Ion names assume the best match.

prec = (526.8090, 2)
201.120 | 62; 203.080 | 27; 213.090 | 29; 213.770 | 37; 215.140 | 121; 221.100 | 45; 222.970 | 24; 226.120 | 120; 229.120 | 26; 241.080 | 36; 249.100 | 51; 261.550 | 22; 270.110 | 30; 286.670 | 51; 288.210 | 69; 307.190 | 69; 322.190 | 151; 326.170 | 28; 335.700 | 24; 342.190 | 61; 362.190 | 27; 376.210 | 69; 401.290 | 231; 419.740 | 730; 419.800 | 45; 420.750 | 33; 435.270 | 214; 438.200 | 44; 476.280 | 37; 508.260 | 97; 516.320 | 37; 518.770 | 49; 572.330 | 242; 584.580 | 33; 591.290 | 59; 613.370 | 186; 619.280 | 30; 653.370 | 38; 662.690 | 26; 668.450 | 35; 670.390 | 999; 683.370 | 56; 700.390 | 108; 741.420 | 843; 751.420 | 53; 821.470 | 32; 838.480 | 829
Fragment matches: {"213.090": "int(PD)", "215.140": "b2", "226.120": "int(PAG)", "229.120": "int(DI)", "270.110": "int(GPD)", "307.190": "y5 2+", "326.170": "int(PDI)", "335.700": "y6 2+", "401.290": "y3", "419.740": "y8 2+", "438.200": "int(PAGPD)", "476.280": "y9 2+", "516.320": "y4", "613.370": "y5", "653.370": "y6-NH3", "670.390": "y6", "741.420": "y7", "838.480": "y8"}
Rank 1: TLPAGPDILR (prob. 99%)
Modified residues: none
Mass error: +0.8 ppm
Matched intensity: 71%
Bonds covered: 7 of 9
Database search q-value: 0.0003
Organism: Rattus norvegicus
Specificity: one end was not made by the enzyme
Residues whose order the peaks leave open: I8-R10

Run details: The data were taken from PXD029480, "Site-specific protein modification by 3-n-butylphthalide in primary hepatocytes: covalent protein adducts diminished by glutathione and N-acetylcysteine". The sample material stems from Rattus norvegicus. The proteins underwent trypsin digestion. Instrument for these spectra: Q Exactive HF-X.